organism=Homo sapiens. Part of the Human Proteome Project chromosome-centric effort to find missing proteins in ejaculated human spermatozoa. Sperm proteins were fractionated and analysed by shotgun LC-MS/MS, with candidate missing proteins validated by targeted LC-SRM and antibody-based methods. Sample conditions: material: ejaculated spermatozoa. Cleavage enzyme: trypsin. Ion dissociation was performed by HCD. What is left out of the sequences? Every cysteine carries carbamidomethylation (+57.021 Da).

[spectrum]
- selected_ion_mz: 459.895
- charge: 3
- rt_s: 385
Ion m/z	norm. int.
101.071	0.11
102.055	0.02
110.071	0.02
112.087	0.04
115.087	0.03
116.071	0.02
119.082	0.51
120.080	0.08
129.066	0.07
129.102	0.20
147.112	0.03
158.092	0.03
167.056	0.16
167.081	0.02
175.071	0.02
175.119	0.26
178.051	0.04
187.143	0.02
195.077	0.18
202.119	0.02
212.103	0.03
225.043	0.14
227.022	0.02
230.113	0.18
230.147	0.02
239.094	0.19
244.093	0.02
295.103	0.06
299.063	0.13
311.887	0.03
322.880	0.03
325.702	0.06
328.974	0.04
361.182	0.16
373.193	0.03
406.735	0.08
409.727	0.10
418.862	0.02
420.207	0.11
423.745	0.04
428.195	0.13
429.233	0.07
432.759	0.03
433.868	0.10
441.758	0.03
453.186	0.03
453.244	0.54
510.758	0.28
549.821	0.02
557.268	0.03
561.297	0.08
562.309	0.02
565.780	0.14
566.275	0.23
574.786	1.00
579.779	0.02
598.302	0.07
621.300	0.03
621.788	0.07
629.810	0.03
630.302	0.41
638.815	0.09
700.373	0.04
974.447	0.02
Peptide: TQQDSTRTVGER
Assignment confidence: very strong
Alternatives: nothing close
Cleavages seen: 8 of 11
Species: Homo sapiens
Neutral mass: 1376.663 Da
Fragment matches: Q immonium at 101.071, E immonium at 102.055, R-NH3 immonium at 112.087, y1-NH3 at 158.092, y1 at 175.119, a2 at 202.119, b2-H2O at 212.103, b2 at 230.113, internal QD at 244.093, y3 at 361.182, y7^2+ at 409.727, y8^2+ at 453.244, y9^2+ at 510.758, y5 at 561.297, y10-H2O^2+ at 565.780, y10-NH3^2+ at 566.275, y10^2+ at 574.786, y11-H2O^2+ at 629.810, y11-NH3^2+ at 630.302, y11^2+ at 638.815, y6-NH3 at 700.373